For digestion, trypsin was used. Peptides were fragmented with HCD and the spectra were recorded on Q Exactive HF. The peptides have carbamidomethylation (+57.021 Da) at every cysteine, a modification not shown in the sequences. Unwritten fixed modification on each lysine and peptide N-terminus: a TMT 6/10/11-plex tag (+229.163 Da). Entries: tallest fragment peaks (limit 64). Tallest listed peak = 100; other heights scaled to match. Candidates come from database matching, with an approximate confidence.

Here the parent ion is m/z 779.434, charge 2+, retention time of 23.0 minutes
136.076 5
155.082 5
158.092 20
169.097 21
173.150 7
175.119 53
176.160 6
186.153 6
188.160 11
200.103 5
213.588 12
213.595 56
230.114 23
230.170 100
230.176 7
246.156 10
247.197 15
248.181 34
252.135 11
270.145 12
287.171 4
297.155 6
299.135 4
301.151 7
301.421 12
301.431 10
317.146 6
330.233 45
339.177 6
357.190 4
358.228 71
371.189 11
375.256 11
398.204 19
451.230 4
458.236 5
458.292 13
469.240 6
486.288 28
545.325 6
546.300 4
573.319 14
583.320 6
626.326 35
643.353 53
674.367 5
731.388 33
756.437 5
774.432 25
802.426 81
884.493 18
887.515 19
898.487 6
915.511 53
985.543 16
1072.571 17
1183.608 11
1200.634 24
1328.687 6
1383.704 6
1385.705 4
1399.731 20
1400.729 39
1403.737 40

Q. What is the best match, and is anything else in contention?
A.
* QQSTGAIPATQAR (0.99)

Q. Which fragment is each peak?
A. 158.092 y1-NH3, 169.097 internal PA, 175.119 y1, 200.103 internal QA, 230.114 internal TQ, 230.170 intact tag, 246.156 y2, 252.135 internal PAT-H2O, 270.145 internal PAT, 299.135 internal QST-H2O, 301.151 internal ATQ, 317.146 internal QST, 330.233 a1, 357.190 y3-NH3, 358.228 b1, 398.204 internal PATQ, 458.236 y4-NH3, 458.292 a2, 469.240 internal PATQA, 486.288 b2, 545.325 a3, 546.300 y5, 573.319 b3, 626.326 y6-NH3, 643.353 y6, 674.367 b4, 731.388 b5, 756.437 y7, 774.432 a6, 802.426 b6, 884.493 y9, 887.515 a7, 898.487 b7-NH3, 915.511 b7, 985.543 y10, 1072.571 y11, 1183.608 y12-NH3, 1200.634 y12

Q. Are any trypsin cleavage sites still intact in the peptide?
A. Zero.